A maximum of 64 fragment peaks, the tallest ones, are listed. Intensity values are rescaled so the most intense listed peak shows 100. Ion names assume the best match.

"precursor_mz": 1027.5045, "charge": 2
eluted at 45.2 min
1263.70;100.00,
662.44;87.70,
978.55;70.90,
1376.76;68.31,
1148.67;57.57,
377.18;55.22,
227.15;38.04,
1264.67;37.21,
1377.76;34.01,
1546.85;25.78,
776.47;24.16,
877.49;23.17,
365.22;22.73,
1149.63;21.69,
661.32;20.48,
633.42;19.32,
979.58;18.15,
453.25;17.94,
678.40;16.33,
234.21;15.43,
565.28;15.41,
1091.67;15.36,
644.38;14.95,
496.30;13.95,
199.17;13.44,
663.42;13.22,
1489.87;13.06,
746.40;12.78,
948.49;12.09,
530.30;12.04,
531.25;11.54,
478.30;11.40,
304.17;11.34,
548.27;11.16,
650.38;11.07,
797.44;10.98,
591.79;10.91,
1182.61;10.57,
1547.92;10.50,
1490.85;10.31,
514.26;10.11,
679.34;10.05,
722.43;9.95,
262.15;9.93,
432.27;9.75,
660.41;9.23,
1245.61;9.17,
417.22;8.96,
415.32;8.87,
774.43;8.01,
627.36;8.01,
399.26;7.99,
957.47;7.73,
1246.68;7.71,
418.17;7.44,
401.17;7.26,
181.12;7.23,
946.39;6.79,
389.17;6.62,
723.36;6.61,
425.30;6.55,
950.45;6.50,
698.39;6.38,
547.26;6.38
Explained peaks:
y3 365.22
y4 478.30
y6 662.44
y7 776.47
y8 877.49
y9 978.55
y10 1091.67
y11 1148.67
y12 1263.70
y13 1376.76
y14 1489.87
y15 1546.85
b2 262.15
b3 377.18
b6 678.40
y6-H2O 644.38
y12-H2O 1245.61
b5-H2O 547.26
b5-NH3 548.27
b6-H2O 660.41
b6-NH3 661.32
b7-NH3 774.43
b9-NH3 946.39
a6 650.38
y2 or a2 234.21
b5 or y5 565.28
y6 isotope 663.42
y9 isotope 979.58
y11 isotope 1149.63
y12 isotope 1264.67
y13 isotope 1377.76
y14 isotope 1490.85
y15 isotope 1547.92
Candidate: FNDMGLLDGITTNPSLMSK
Match probability: 0.99
Modifications: none
Molecular formula: C88H144N22O30S2
Cleavages seen: 14 of 18
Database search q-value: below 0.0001
Protein match: Probable transaldolase (tal, A9A413)
Observed mass: 2052.994 Da

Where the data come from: The analysed material came from Nitrosopumilus maritimus SCM1. The sample: strain: SCM1; material: whole cells; medium: trace metal clean medium with 1 mM ammonia. The digestion used trypsin. Acquisition instrument: Orbitrap Fusion. Fragments were measured at unit resolution, so match them within 0.5 m/z.